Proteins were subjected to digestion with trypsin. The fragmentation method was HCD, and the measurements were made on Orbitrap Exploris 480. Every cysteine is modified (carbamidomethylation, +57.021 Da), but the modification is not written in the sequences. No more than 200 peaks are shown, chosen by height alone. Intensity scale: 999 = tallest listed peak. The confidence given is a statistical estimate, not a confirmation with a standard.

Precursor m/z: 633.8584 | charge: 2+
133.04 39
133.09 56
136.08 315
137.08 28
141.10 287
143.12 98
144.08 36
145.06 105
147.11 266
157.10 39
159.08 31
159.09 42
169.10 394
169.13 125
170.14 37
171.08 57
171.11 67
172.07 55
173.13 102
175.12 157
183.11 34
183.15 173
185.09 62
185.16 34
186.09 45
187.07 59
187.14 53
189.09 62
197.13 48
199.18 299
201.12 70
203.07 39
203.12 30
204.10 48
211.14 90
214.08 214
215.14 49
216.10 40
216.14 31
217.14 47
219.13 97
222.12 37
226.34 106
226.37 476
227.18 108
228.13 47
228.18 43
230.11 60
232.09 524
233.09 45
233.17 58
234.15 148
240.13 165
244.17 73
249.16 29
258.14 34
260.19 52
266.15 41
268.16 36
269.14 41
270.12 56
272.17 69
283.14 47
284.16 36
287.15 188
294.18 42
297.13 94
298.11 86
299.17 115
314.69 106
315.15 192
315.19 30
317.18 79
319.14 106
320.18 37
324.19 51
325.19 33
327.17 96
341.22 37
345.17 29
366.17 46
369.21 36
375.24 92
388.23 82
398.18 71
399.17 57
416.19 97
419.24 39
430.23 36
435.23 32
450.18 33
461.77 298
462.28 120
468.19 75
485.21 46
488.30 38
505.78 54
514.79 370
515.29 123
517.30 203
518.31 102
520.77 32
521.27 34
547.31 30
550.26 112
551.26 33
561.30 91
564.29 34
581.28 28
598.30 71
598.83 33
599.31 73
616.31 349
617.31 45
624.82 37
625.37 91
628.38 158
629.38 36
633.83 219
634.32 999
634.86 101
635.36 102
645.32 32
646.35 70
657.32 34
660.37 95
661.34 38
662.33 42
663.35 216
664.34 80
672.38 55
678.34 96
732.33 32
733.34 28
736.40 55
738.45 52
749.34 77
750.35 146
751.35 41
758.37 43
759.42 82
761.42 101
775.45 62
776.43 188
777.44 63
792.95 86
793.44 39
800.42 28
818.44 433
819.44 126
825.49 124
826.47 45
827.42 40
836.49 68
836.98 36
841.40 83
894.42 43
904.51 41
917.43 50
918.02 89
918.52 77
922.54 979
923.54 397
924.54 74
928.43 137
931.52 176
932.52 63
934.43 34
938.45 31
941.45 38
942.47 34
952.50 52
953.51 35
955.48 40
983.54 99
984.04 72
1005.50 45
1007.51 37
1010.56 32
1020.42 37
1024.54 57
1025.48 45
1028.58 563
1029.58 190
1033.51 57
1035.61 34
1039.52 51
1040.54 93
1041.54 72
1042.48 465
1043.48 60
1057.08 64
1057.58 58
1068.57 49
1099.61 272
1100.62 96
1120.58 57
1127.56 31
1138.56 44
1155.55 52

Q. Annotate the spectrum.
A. y1 = 147.11, y2 = 260.19, y5 = 625.37, y6 = 738.45, y7 = 825.49, y8 = 922.54, y8^2+ = 461.77, y9 = 1035.61, y9^2+ = 518.31, b2 = 145.06, b3 = 232.09, b4 = 345.17, b9 = 894.42, b10 = 1007.51, y8-H2O = 904.51, b3-H2O = 214.08, b4-H2O = 327.17, a3 = 204.10, a4 = 317.18, int GSL = 258.14, int LHD = 366.17, int PSLHDI = 663.35, b3 13C = 233.09, y8^2+ 13C = 462.28, int PSLHDI 13C = 664.34, y8 13C = 923.54, y8 13C2 = 924.54

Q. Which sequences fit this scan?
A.
#1 SGSLPSLHDIIK - 99%
Likely co-fragmented peptide: APAPLGTVADSLR (2+, m/z 634.36): b2 = 169.10, y1 = 175.12, b3 = 240.13, y3 = 375.24, y5 = 561.30, y6 = 660.37, y7 = 761.42, y8 = 818.44, y9 = 931.52, y10 = 1028.58, y11 = 1099.61